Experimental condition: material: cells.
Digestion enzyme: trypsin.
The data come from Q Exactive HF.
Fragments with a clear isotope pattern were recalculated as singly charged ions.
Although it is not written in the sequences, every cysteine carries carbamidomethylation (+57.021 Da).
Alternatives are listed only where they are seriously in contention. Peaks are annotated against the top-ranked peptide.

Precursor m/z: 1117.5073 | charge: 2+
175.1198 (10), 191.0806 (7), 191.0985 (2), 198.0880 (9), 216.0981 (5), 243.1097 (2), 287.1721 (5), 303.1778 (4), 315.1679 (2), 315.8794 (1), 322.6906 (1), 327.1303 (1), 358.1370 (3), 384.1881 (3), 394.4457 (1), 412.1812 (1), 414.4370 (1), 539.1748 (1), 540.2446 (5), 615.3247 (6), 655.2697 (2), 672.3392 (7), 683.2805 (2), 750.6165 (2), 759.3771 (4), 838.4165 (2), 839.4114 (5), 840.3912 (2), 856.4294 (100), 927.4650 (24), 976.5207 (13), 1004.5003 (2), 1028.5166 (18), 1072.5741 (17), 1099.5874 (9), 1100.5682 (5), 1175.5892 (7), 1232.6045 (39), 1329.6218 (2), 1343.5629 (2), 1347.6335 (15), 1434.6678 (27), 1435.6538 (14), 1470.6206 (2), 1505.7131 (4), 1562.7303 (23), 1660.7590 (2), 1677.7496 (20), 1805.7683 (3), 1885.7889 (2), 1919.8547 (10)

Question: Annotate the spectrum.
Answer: 175.1198 y1, 303.1778 y2, 615.3247 y5, 672.3392 y6, 759.3771 y7, 856.4294 y8, 927.4650 y9, 1028.5166 y10, 1175.5892 y11, 1232.6045 y12, 1347.6335 y13, 1434.6678 y14, 1505.7131 y15, 1562.7303 y16, 1677.7496 y17, 1919.8547 y19, 216.0981 b3, 315.1679 b4, 838.4165 y8-H2O, 839.4114 y8-NH3, 1329.6218 y13-H2O, 198.0880 b3-H2O, 412.1812 b5-NH3, 540.2446 b6-NH3, 655.2697 b7-NH3, 287.1721 a4, 243.1097 int. NQ, 358.1370 int. NQD

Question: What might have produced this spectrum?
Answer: GSAVNQDGASN(+0.98)GFTAPSGPSQQR (0.99)